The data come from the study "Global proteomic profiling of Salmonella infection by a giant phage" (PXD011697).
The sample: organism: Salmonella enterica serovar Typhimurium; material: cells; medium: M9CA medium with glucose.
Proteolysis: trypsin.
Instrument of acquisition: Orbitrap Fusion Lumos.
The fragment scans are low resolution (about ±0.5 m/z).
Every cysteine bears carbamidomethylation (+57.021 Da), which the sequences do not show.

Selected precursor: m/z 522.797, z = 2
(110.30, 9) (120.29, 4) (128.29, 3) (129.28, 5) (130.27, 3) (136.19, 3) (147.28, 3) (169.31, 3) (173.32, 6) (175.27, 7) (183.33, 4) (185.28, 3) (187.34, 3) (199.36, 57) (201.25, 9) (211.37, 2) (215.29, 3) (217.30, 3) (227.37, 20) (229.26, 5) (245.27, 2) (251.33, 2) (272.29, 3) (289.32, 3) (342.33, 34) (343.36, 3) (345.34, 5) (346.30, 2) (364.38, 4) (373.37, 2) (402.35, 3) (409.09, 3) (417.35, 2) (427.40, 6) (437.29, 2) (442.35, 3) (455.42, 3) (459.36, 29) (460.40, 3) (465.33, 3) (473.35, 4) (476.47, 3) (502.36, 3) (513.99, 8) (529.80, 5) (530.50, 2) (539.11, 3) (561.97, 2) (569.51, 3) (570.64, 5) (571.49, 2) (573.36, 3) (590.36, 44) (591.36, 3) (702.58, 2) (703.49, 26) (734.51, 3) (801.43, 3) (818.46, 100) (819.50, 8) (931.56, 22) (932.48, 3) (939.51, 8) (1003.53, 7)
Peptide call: ILDIMGLNR
Conf.: 99%
Chemical formula: C45H81N13O13S | Calculated mass: 1043.5798 Da | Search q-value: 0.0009 | Precursor neutral mass: 1043.579 Da | Order taken from the database: none
Fragment ions: 175.27 = y1, 289.32 = y2, 402.35 = y3, 459.36 = y4, 590.36 = y5, 703.49 = y6, 818.46 = y7, 931.56 = y8, 227.37 = b2, 342.33 = b3, 455.42 = b4, 272.29 = y2-17, 442.35 = y4-17, 573.36 = y5-17, 801.43 = y7-17, 437.29 = b4-18, 199.36 = a2, 427.40 = a4, 460.40 = y4 13C, 591.36 = y5 13C, 819.50 = y7 13C, 932.48 = y8 13C